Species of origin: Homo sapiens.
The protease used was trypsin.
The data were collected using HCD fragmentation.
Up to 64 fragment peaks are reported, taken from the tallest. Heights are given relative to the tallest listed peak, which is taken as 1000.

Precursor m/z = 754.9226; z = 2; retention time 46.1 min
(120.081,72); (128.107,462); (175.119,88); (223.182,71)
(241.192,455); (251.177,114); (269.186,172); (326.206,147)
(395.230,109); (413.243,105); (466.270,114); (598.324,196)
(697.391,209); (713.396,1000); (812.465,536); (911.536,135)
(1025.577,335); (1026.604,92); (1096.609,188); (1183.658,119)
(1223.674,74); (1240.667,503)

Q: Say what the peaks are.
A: y1 at 175.119 | y6 at 713.396 | y7 at 812.465 | y8 at 911.536 | y9 at 1025.577 | y10 at 1096.609 | y11 at 1183.658 | y12 at 1240.667 | b2 at 269.186 | b3 at 326.206 | b4 at 413.243 | b6 at 598.324 | b7 at 697.391 | b2-H2O at 251.177 | b4-H2O at 395.230 | b5-H2O at 466.270 | a1 at 128.107 | a2 at 241.192

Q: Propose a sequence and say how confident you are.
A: (ac)-LLGSANVVPEALQR (confidence 0.99)

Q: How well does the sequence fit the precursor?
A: Error in ppm: -3.4 (calculated m/z 754.9252).

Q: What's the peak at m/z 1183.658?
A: m/z 1183.658 is assigned as y11, that is, the last 11 residues (SANVVPEALQR), charge 1+.

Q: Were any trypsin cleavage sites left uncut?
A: None.